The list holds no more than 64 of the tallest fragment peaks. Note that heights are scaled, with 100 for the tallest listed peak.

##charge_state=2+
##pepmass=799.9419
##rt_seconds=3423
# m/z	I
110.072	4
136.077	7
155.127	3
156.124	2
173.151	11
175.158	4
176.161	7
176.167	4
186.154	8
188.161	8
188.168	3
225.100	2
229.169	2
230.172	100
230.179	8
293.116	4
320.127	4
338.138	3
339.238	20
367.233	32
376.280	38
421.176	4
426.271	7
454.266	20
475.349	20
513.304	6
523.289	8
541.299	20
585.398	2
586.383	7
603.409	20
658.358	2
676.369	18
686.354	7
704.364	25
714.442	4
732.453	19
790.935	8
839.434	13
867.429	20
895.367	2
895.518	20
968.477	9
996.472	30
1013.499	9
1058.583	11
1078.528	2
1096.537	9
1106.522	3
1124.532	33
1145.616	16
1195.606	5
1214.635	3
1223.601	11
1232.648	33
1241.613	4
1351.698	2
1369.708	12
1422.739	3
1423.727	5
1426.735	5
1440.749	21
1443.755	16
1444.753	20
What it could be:
1. [TMT6plex]-HSSYYEQVK[TMT6plex] 99%
Modifications: a TMT 6/10/11-plex tag on the N-terminus and a TMT 6/10/11-plex tag on K9; Theoretical neutral mass: 1597.8506 Da; Error: +11.7 ppm; Matched intensity: 79%; Backbone bonds with an ion: 8 of 8; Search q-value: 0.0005; Taxon: Desulfitobacterium hafniense; Order not shown by the fragments: none
Annotation:
110.07,imm. H
136.08,imm. Y
230.17,whole tag
293.12,internal YE
320.13,internal SSY-H2O
338.14,internal SSY
339.24,a(1)
367.23,b(1)
376.28,y(1)
421.18,internal YEQ
426.27,a(2)
454.27,b(2)
475.35,y(2)
513.30,a(3)
523.29,b(3)-H2O
541.30,b(3)
585.40,y(3)-H2O
586.38,y(3)-NH3
603.41,y(3)
676.37,a(4)
686.35,b(4)-H2O
704.36,b(4)
714.44,y(4)-H2O
732.45,y(4)
790.94,precursor-H2O++
839.43,a(5)
867.43,b(5)
895.52,y(5)
968.48,a(6)
996.47,b(6)
1058.58,y(6)
1096.54,a(7)
1106.52,b(7)-H2O
1124.53,b(7)
1145.62,y(7)
1195.61,a(8)
1214.64,y(8)-H2O
1223.60,b(8)
1232.65,y(8)

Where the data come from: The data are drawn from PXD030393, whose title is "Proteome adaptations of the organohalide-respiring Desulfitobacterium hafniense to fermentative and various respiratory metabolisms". Species of origin: Desulfitobacterium hafniense DCB-2. Experimental condition: strain: DCB-2; material: cells; extract: OFF-Gel peptide fraction; fraction: 09. Proteins were subjected to digestion with trypsin. For these measurements the instrument was Orbitrap Fusion Lumos and fragmentation was done by HCD.